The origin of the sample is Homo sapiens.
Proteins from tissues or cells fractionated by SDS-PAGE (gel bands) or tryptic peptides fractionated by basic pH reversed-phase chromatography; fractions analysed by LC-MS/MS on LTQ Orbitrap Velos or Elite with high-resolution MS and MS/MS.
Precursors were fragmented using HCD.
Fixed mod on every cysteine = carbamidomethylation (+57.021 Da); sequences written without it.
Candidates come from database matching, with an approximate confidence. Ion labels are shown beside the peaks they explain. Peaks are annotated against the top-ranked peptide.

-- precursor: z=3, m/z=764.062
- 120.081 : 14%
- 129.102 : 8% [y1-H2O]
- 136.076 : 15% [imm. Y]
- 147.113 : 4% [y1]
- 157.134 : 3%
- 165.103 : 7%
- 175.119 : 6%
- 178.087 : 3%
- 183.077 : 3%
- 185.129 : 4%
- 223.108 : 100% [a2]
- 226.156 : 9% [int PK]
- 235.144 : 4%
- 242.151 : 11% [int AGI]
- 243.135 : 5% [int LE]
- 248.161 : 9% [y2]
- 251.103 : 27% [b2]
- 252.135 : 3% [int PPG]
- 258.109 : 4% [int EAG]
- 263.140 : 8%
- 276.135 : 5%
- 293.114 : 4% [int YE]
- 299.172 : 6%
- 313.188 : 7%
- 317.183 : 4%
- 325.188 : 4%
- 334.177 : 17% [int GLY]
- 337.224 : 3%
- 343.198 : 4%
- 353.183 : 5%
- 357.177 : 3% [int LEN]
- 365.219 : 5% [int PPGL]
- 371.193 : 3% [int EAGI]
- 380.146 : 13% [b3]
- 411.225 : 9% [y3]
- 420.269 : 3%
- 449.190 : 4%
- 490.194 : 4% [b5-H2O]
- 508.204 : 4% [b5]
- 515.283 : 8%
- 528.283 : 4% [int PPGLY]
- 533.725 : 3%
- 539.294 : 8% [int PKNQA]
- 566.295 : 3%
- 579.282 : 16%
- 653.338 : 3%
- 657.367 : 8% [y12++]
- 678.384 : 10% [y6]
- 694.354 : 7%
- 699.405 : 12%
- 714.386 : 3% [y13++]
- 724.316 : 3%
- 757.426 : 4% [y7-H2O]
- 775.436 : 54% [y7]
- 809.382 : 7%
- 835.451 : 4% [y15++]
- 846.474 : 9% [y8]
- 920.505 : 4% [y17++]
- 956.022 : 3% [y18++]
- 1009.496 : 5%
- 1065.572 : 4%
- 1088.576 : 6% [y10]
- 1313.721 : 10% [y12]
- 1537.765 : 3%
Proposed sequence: SYEAGILENPKNQAPPGLYTK
Match probability: 99%
Could also be: none close
Chemical formula: C103H160N26O33
Explained intensity: 69%
Cleavages seen: 14 of 20
Protein: Argininosuccinate synthase (ASS1, P00966)
Protein positions: 189-209
Taxon: Homo sapiens
Neutral mass: 2289.164 Da